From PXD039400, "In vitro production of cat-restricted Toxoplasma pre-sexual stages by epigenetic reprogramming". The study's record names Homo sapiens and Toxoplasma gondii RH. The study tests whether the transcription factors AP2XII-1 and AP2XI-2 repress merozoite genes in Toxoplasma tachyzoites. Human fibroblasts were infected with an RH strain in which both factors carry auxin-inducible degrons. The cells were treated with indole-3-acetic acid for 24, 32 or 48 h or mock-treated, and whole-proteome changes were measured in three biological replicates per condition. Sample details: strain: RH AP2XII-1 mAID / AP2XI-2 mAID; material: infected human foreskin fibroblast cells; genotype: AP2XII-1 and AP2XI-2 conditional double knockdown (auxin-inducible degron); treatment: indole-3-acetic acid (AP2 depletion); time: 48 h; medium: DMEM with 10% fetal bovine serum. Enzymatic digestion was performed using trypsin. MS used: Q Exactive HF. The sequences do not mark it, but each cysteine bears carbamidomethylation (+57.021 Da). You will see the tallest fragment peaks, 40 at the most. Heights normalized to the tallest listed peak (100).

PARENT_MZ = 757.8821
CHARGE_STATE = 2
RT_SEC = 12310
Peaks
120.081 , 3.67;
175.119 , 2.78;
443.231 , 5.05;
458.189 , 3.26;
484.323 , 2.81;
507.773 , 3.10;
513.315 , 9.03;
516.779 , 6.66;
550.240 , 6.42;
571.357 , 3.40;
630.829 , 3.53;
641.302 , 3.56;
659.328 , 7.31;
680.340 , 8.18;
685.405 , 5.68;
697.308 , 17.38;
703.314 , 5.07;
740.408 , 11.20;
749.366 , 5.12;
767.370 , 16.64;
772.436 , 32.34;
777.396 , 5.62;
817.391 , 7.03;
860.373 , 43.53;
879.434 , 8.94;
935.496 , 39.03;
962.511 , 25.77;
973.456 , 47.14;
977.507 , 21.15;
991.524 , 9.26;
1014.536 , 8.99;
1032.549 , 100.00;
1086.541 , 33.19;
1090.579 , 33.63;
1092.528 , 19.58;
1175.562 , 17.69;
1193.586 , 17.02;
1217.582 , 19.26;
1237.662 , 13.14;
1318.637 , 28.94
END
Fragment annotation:
y8: 973.46
y7: 860.37
y9: 1086.54
y11: 1318.64
y10: 1217.58
y6: 697.31
y5: 550.24
precursor-NH3²⁺: 749.37
internal PTML: 443.23
immonium F: 120.08
y1: 175.12
Assignment: VPTMLLYFGGTCR
Assignment confidence: 0.99
Calculated monoisotopic mass: 1513.7421 Da; Cleavages seen: 8 of 12; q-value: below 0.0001; Protein: Phosducin-like protein (BN1205_005700, B6KGP5); Protein positions: 206-218; Taxon: Toxoplasma gondii; Observed mass: 1513.750 Da